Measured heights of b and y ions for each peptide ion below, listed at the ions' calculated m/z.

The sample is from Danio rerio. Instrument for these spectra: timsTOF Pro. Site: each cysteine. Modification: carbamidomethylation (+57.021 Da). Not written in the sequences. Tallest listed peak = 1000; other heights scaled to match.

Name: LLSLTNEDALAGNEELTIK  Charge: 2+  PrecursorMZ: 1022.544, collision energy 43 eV
<pre>
903.478 (1000) [y8]
974.515 (774) [y9]
361.245 (500) [y3]
771.425 (475) [b7]
1087.599 (436) [y10]
957.489 (383) [b9]
732.414 (380) [y6]
1158.636 (366) [y11]
474.329 (357) [y4]
603.371 (355) [y5]
1070.573 (346) [b10]
846.457 (307) [y7]
528.339 (282) [b5]
886.452 (277) [b8]
642.382 (271) [b6]
314.207 (257) [b3]
1141.610 (209) [b11]
1273.663 (182) [y12]
227.175 (179) [b2]
260.197 (168) [y2]
1402.706 (151) [y13]
427.292 (134) [b4]
1617.797 (117) [y15]
1312.674 (95) [b13]
1198.631 (73) [b12]
1516.749 (59) [y14]
1441.717 (50) [b14]
1570.760 (25) [b15]
</pre>

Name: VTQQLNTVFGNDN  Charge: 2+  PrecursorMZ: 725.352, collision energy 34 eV
<pre>
566.221 (1000) [y5]
419.152 (477) [y4]
684.367 (431) [b6]
665.289 (366) [y6]
766.337 (346) [y7]
248.088 (333) [y2]
457.241 (255) [b4]
570.325 (255) [b5]
884.484 (235) [b8]
329.182 (222) [b3]
785.415 (209) [b7]
362.131 (91) [y3]
880.380 (85) [y8]
</pre>

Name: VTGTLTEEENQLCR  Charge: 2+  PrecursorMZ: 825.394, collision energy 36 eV
<pre>
831.409 (1000) [b8]
359.193 (661) [b4]
960.452 (554) [b9]
1077.463 (536) [y8]
472.277 (500) [b5]
819.378 (500) [y6]
335.150 (464) [y2]
1178.511 (428) [y9]
1291.595 (411) [y10]
448.234 (375) [y3]
576.292 (375) [y4]
573.324 (268) [b6]
690.335 (179) [y5]
948.420 (161) [y7]
1074.495 (161) [b10]
</pre>

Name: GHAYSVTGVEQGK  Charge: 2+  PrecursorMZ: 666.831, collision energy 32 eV
<pre>
1067.537 (1000) [y10]
429.188 (969) [b4]
461.235 (815) [y4]
617.325 (815) [y6]
904.473 (815) [y9]
195.088 (646) [b2]
718.373 (461) [y7]
716.336 (431) [b7]
516.220 (369) [b5]
560.304 (369) [y5]
1001.469 (338) [b10]
332.193 (323) [y3]
615.289 (292) [b6]
817.441 (292) [y8]
1138.574 (277) [y11]
872.426 (200) [b9]
266.125 (169) [b3]
773.358 (138) [b8]
</pre>

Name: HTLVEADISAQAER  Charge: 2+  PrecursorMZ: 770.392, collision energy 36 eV
<pre>
774.410 (1000) [y7]
661.326 (901) [y6]
239.114 (704) [b2]
574.294 (704) [y5]
1188.585 (704) [y11]
352.198 (679) [b3]
451.266 (679) [b4]
766.373 (457) [b7]
889.437 (420) [y8]
304.162 (346) [y2]
580.309 (346) [b5]
375.199 (321) [y3]
651.346 (284) [b6]
1301.670 (235) [y12]
960.474 (222) [y9]
1089.517 (136) [y10]
503.257 (123) [y4]
879.457 (123) [b8]
</pre>

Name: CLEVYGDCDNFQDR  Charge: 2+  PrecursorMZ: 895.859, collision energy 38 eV
<pre>
403.165 (1000) [b3]
502.233 (452) [b4]
274.122 (228) [b2]
665.296 (217) [b5]
418.204 (214) [y3]
722.318 (178) [b6]
794.343 (164) [y6]
997.375 (157) [b8]
1126.422 (146) [y9]
679.316 (139) [y5]
565.273 (132) [y4]
1069.400 (132) [y8]
837.345 (82) [b7]
290.146 (78) [y2]
1289.485 (71) [y10]
1388.554 (71) [y11]
954.373 (64) [y7]
</pre>

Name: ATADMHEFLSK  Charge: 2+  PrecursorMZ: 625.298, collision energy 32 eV
<pre>
623.340 (1000) [y5]
234.145 (544) [y2]
760.399 (500) [y6]
494.297 (474) [y4]
359.156 (377) [b4]
347.229 (342) [y3]
756.298 (333) [b7]
1178.551 (246) [y10]
1006.466 (219) [y8]
490.197 (211) [b5]
627.255 (193) [b6]
903.367 (175) [b8]
891.439 (96) [y7]
1016.451 (96) [b9]
1077.503 (79) [y9]
</pre>